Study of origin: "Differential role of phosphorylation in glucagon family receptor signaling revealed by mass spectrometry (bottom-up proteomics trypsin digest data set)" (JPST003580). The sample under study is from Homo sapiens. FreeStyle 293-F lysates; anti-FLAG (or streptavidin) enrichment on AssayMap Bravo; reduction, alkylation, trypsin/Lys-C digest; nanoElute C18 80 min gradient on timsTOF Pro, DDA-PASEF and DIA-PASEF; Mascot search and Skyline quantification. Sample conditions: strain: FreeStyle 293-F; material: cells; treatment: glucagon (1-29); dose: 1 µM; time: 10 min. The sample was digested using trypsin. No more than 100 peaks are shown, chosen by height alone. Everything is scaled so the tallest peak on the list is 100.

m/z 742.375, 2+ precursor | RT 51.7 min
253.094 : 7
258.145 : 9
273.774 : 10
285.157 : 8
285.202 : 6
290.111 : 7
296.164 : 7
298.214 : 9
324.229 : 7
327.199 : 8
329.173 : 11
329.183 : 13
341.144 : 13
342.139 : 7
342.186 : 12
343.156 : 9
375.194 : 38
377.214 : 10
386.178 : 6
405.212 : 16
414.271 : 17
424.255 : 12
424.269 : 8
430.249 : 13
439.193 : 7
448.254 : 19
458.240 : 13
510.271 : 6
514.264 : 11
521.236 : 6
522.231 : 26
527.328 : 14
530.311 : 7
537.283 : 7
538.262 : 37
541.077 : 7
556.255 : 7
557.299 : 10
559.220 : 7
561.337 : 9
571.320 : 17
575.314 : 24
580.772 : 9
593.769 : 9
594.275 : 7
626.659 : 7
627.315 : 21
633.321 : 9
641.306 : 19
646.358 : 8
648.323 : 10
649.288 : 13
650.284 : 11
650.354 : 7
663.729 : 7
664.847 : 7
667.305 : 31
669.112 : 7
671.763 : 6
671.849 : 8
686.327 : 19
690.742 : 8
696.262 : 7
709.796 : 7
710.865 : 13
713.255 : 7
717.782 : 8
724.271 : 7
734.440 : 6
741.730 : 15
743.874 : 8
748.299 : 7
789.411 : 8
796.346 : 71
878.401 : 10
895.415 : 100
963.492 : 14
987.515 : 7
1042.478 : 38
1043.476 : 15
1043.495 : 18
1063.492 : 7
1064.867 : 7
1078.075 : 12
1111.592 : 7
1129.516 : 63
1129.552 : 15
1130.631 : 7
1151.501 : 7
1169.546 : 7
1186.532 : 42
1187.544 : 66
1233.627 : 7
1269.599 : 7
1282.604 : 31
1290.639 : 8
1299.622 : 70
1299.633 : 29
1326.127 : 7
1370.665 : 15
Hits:
* LALGSFVEEYNNK | 0.99
Modified residues: none
Chemical formula: C67H102N16O22
Calculated monoisotopic mass: 1482.7355 Da
Explained intensity: 47%
Cleavages seen: 10 of 12
Protein match: DDB1- and CUL4-associated factor 7 (DCAF7, P61962)
Protein positions: 34-46
Matched peaks: 375.194 is y3, 538.262 is y4, 667.305 is y5, 796.346 is y6, 895.415 is y7, 1042.478 is y8, 1129.516 is y9, 1186.532 is y10, 593.769 is y10(2+), 1299.622 is y11, 1370.665 is y12, 298.214 is b3, 521.236 is y4-NH3, 649.288 is y5-H2O, 878.401 is y7-NH3, 556.255 is y9-H2O(2+), 1282.604 is y11-NH3, 641.306 is y11-H2O(2+), 424.255 is b5-H2O, 571.320 is b6-H2O, 258.145 is internal-LGS, 329.183 is internal-ALGS, 405.212 is internal-LGSF, 594.275 is y10(2+)+i, 1043.476 is y8+i